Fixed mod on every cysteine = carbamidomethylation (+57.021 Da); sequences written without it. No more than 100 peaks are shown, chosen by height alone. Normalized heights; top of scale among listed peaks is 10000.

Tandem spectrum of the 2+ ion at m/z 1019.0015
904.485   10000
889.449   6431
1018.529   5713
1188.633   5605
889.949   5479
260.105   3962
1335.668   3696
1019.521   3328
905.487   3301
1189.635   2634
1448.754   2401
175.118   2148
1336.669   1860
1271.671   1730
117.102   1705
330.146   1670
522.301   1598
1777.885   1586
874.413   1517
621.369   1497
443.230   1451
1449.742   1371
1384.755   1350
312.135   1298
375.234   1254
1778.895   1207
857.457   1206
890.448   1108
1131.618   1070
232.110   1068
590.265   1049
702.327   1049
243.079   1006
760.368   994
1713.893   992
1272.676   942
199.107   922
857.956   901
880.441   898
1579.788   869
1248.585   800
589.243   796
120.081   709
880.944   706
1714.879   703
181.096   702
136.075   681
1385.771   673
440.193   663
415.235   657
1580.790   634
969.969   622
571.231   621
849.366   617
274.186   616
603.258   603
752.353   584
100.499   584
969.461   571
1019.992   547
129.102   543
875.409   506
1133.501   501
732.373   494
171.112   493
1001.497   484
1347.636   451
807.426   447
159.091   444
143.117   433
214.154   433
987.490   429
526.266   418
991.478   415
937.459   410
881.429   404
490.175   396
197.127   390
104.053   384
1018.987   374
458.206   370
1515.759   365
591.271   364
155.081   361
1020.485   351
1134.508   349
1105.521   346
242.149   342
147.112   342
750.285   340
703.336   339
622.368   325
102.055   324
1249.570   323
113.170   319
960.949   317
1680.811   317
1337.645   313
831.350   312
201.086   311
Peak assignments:
mz,ion
904.485,y8
889.449,y16²⁺
1188.633,y11
889.949,y16²⁺+i
260.105,b2
1335.668,y12
905.487,y8+i
1189.635,y11+i
1448.754,y13
175.118,y1
1336.669,y12+i
1271.671,y12-CH4SO
330.146,internal PTM
522.301,y4
1777.885,y16
621.369,y5
443.230,internal PTML
1384.755,y13-CH4SO
312.135,internal PTM-H2O
375.234,y3
1778.895,y16+i
890.448,y16²⁺+2i
1131.618,y10
232.110,a2
590.265,internal PTMLM[Oxidation]
702.327,b6
1713.893,y16-CH4SO
1272.676,y12-CH4SO+i
199.107,internal PT
880.441,y16-H2O²⁺
1579.788,y14
589.243,b5
120.081,Imm-F
880.944,y16-H2O²⁺+i
181.096,internal PT-H2O
440.193,b4-H2O
1580.790,y14+i
969.969,y17²⁺+i
571.231,b5-H2O
849.366,b7
274.186,y2
969.461,y17²⁺
1133.501,b10
171.112,internal GL
1001.497,y9-NH3
807.426,y7
143.117,internal GL-CO
937.459,y17-CH4SO²⁺
490.175,internal CPTM
104.053,Imm-M
458.206,b4
591.271,internal PTMLM[Oxidation]+i
155.081,internal PG
1134.508,b10+i
1105.521,a10
703.336,b6+i
622.368,y5+i
102.055,Imm-E
960.949,y17-NH3²⁺
831.350,b7-H2O
Call: VCPTMLM[Oxidation]GLNPGEVFTVR
Confidence: firm
Competing matches: none in contention
PTMs: oxidation on M7
Calculated mass: 2035.9893 Da
Precursor error: -0.4 ppm
Intensity explained: 73%
Bond coverage: 14 of 17
Organism: Marchantia polymorpha
Neutral mass: 2035.988 Da
Residues whose order the peaks leave open: P3-T4, L9-N10, G12-E13

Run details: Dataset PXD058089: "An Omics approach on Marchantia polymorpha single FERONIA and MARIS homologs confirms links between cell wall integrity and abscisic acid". This sample is of Marchantia polymorpha origin. Sample conditions: run type: fraction series; material: thallus with rhizoids; pooled conditions: Tak-1, Tak-2, Mpfer-1, Mpmri-1; extract: strong cation exchange fractionation; fraction: SCX fraction 8. The proteins were cleaved with trypsin. Spectra from Q Exactive Plus, fragmentation method HCD.